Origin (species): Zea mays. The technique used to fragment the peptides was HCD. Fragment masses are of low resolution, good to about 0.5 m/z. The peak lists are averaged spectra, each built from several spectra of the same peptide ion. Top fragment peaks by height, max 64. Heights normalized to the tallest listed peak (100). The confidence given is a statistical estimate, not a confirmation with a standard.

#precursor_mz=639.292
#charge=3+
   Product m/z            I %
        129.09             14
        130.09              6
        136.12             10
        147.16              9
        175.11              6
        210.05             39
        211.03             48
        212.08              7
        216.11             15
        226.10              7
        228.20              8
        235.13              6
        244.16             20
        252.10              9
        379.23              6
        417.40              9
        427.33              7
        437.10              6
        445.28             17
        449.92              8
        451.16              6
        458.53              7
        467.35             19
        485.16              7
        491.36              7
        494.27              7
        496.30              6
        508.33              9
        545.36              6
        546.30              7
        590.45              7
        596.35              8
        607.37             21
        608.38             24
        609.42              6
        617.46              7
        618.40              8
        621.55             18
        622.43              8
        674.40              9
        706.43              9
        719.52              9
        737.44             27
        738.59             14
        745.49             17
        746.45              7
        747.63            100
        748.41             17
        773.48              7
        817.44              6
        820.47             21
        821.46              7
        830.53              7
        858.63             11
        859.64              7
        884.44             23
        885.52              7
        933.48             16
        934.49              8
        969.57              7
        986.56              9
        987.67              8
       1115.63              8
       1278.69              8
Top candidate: VQNHQPNDVM[Oxidation]EYGGSPK, probability 0.99
Mods: oxidation on M10
Formula: C80H122N24O29S
Calculated monoisotopic mass: 1914.8530 Da
Explained intensity: 36%
Backbone bonds with an ion: 10 of 16
Stretches of unproven order: V1-Q2, N3-H4, P6-D8, G13-S15
Matched peaks:
147.16: y1
244.16: y2
445.28: y5
608.38: y6
737.44: y7
884.44: y8
719.52: y13 2+
228.20: b2
607.37: b5
933.48: b8
467.35: b8 2+
129.09: y1-H2O
427.33: y5-H2O
210.05: b2-H2O
136.12: imm. Y
609.42: y6 iso1
738.59: y7 iso1
934.49: b8 iso1